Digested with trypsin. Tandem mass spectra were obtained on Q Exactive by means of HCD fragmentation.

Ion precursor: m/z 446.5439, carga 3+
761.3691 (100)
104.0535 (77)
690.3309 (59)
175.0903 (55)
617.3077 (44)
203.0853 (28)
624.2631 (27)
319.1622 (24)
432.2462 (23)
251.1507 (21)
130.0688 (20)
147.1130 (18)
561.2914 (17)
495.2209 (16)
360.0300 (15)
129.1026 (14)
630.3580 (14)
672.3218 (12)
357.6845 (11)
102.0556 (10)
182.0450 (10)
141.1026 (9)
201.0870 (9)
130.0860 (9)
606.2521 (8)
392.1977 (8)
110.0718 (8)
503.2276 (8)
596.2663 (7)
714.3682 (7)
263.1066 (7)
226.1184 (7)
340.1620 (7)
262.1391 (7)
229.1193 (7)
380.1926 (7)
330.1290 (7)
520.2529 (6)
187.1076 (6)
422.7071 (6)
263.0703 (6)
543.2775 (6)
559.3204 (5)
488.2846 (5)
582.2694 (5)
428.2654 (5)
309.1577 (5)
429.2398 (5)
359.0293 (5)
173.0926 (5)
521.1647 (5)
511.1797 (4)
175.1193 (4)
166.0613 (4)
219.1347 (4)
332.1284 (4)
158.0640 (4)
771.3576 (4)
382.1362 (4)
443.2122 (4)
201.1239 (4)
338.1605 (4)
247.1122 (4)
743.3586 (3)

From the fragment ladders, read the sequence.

The precursor's neutral mass is 1336.610 Da, given m/z 446.5439 and charge 3+.

y series, read from the C-terminus, beginning at water plus a proton (19.018):
y1 147.1130: +128.0952 = K
y3 392.1977: +245.0847 = possibly M + N (order not shown)
y4 520.2529: +128.0552 = Q
y5 617.3077: +97.0548 = P
y6 714.3682: +97.0605 = P
Going from the last y ion to the whole peptide (MH+): 623.25 = unidentified residues

From the N-terminus, the b series, with one proton (1.007) as its origin:
b2 251.1507: +250.1434 = possibly H + L/I (order not shown)
b3 380.1926: +129.0419 = E
b4 495.2209: +115.0283 = D
b5 624.2631: +129.0422 = E

Reading, N- to C-terminus: [gap 250.1434]EDEPPQ[gap 245.0847]K (unresolved stretches are given as masses).

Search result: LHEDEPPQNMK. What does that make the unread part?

LH accounts for the 250.1434 gap (calc. 250.143).
NM accounts for the 245.0847 gap (calc. 245.083).
The peptide's calculated mass is 1336.608 Da.

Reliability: near certain
Fragment assignments:
- 102.0556: immonium E
- 104.0535: immonium M
- 110.0718: immonium H
- 129.1026: y1-H2O
- 130.0860: y1-NH3
- 147.1130: y1
- 251.1507: b2
- 309.1577: y5++
- 340.1620: internal PQN
- 357.6845: y6++
- 380.1926: b3
- 382.1362: internal HED
- 392.1977: y3
- 495.2209: b4
- 503.2276: y4-NH3
- 511.1797: internal HEDE
- 520.2529: y4
- 596.2663: a5
- 606.2521: b5-H2O
- 617.3077: y5
- 624.2631: b5
- 714.3682: y6